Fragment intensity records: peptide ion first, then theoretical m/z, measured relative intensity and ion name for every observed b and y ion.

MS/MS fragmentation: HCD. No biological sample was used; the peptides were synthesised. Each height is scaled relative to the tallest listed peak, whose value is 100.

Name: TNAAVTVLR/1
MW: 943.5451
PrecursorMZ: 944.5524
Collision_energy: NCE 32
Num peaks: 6
175.119 100 y1
216.098 15 b2
287.135 43 b3
358.172 57 b4
457.241 41 b5
558.288 35 b6

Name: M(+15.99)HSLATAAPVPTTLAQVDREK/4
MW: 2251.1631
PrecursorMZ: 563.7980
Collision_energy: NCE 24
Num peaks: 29
147.113 2 y1
285.102 1 b2
329.155 3 b6(2+)
364.673 14 b7(2+)
372.134 1 b3
400.192 10 b8(2+)
419.898 7 y11(3+)
432.257 1 y3
448.718 4 b9(2+)
485.272 22 y13(3+)
498.253 1 b10(2+)
508.951 6 y14(3+)
530.293 1 y9(2+)
547.283 1 y4
556.255 6 b5
580.817 1 y10(2+)
629.344 85 y11(2+)
646.352 1 y5
657.302 7 b6
678.878 7 y12(2+)
727.404 100 y13(2+)
762.923 9 y14(2+)
774.410 1 y6
798.441 4 y15(2+)
799.377 14 b8
845.448 1 y7
995.498 1 b10
1059.579 1 y9
1257.680 2 y11

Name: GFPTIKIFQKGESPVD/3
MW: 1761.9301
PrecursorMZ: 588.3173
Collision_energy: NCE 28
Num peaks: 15
134.045 32 y1
205.097 15 b2
233.113 3 y2
330.166 12 y3
417.198 3 y4
516.282 3 b5
560.288 4 y10(2+)
680.877 5 y12(2+)
717.393 14 b13(2+)
731.401 10 y13(2+)
779.927 100 y14(2+)
815.454 9 b15(2+)
859.416 3 y8
1006.484 4 y9
1119.568 3 y10

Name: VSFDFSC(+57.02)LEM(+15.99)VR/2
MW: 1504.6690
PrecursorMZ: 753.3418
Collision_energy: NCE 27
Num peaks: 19
175.119 14 y1
187.108 30 b2
274.187 8 y2
334.176 4 b3
421.223 17 y3
449.203 21 b4
529.244 12 y8(2+)
550.265 31 y4
586.757 3 y9(2+)
596.271 6 b5
660.292 18 y10(2+)
663.349 20 y5
703.808 9 y11(2+)
823.380 40 y6
910.412 100 y7
1057.480 46 y8
1172.507 51 y9
1319.576 17 y10
1406.608 14 y11

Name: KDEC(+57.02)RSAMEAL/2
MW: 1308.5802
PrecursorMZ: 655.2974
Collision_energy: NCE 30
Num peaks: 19
132.102 25 y1
203.139 30 y2
244.129 13 b2
332.182 4 y3
373.172 5 b3
424.190 7 b7(2+)
489.710 27 b8(2+)
554.232 100 b9(2+)
589.750 96 b10(2+)
689.304 3 b5
776.336 2 b6
777.392 4 y7
847.373 12 b7
937.423 10 y8
978.413 18 b8
1066.466 16 y9
1107.456 21 b9
1178.493 8 b10
1181.493 36 y10

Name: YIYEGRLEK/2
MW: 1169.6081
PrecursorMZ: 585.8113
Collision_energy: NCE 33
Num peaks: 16
147.113 4 y1
276.155 1 y2
277.155 14 b2
389.239 1 y3
440.218 1 b3
447.738 11 y7(2+)
448.237 4 b7(2+)
504.280 5 y8(2+)
545.341 1 y4
602.362 16 y5
731.405 21 y6
782.383 1 b6
894.468 100 y7
895.467 31 b7
1007.552 10 y8
1024.510 4 b8

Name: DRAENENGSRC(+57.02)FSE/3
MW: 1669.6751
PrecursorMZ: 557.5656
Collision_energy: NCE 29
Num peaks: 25
148.060 100 y1
235.092 72 y2
272.135 7 b2
293.633 5 b5(2+)
343.172 4 b3
358.154 12 b6(2+)
382.161 2 y3
415.175 4 b7(2+)
421.677 2 y7(2+)
443.686 11 b8(2+)
472.215 28 b4
478.698 4 y8(2+)
542.192 2 y4
565.253 16 b10(2+)
586.258 53 b5
645.268 35 b11(2+)
698.293 12 y5
715.301 45 b6
718.802 75 b12(2+)
762.318 80 b13(2+)
785.325 15 y6
829.344 8 b7
842.346 44 y7
886.365 4 b8
956.389 15 y8

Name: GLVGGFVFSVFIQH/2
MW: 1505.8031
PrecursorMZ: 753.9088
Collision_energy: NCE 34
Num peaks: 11
156.077 100 y1
171.113 16 b2
270.181 5 b3
284.135 8 y2
327.203 4 b4
397.219 8 y3
544.288 13 y4
730.388 6 y6
877.457 8 y7
976.525 6 y8
1237.636 9 y11

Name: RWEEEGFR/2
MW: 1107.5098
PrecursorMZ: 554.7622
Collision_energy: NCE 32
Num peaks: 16
175.119 100 y1
322.187 5 y2
343.188 10 b2
365.661 2 b5(2+)
379.209 99 y3
394.172 2 b6(2+)
472.230 32 b3
476.712 2 y7(2+)
508.251 55 y4
601.273 57 b4
637.294 38 y5
730.315 57 b5
766.337 33 y6
787.337 58 b6
934.405 39 b7
952.416 77 y7

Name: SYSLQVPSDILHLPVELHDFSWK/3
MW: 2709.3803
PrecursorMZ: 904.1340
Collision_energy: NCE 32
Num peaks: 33
147.113 3 y1
251.103 47 b2
333.192 8 y2
338.135 47 b3
420.224 11 y3
451.219 7 b4
567.293 20 y4
579.277 10 b5
580.790 1 y9(2+)
629.317 5 y10(2+)
678.346 12 b6
682.320 12 y5
685.859 2 y11(2+)
754.388 7 y12(2+)
810.930 4 y13(2+)
819.378 13 y6
867.472 4 y14(2+)
924.986 3 y15(2+)
932.462 11 y7
968.502 4 y16(2+)
1017.028 100 y17(2+)
1061.505 7 y8
1066.562 30 y18(2+)
1072.555 1 b19(2+)
1130.592 6 y19(2+)
1160.573 2 y9
1187.134 4 y20(2+)
1230.650 8 y21(2+)
1257.626 100 y10
1370.710 24 y11
1507.769 18 y12
1620.853 6 y13
1733.937 1 y14